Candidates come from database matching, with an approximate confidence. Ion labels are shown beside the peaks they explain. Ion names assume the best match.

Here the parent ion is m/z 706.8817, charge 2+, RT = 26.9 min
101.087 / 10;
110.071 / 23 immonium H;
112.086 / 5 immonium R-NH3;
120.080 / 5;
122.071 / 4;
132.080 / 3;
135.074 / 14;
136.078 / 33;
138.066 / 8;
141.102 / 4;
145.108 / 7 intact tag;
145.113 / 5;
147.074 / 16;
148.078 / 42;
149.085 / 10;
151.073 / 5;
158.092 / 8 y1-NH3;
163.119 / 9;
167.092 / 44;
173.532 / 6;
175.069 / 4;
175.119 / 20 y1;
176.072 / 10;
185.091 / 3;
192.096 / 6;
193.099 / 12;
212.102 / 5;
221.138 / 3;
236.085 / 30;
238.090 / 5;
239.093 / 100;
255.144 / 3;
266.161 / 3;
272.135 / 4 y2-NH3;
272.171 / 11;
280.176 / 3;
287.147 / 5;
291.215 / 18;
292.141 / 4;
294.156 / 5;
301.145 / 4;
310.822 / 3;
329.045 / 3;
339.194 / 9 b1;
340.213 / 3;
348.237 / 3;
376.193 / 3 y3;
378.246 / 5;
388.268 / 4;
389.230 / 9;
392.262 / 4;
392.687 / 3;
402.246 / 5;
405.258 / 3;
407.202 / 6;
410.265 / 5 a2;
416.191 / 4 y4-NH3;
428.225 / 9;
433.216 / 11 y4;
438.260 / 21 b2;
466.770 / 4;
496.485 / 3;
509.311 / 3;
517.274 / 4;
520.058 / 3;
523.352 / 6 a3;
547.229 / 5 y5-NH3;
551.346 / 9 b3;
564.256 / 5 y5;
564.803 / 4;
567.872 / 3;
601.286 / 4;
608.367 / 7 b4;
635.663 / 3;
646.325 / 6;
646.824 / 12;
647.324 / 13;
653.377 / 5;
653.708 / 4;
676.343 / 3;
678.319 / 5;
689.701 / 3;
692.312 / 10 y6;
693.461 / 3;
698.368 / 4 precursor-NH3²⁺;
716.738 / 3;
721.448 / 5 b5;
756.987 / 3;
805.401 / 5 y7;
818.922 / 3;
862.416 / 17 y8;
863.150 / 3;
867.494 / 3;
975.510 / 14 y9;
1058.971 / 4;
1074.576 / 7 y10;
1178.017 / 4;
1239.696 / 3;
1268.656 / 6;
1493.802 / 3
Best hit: [+144.1021]-H[+57.0215]VIGLQMGSNR - very likely, 90%
Calculated mass: 1411.7476 Da | Mass error: +0.9 ppm | Matched intensity: 25% | Bonds covered: 9 of 10 | Source protein: Transgelin (TAGLN, Q01995) | Position in protein: 173-183

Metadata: The analysed material came from Homo sapiens. Conditions of this sample: material: brain vessel tissue; groups in itraq mix: control and three intracranial aneurysm subgroups (pooled). The proteins were cleaved with trypsin. Data were collected with HCD fragmentation on LTQ Orbitrap.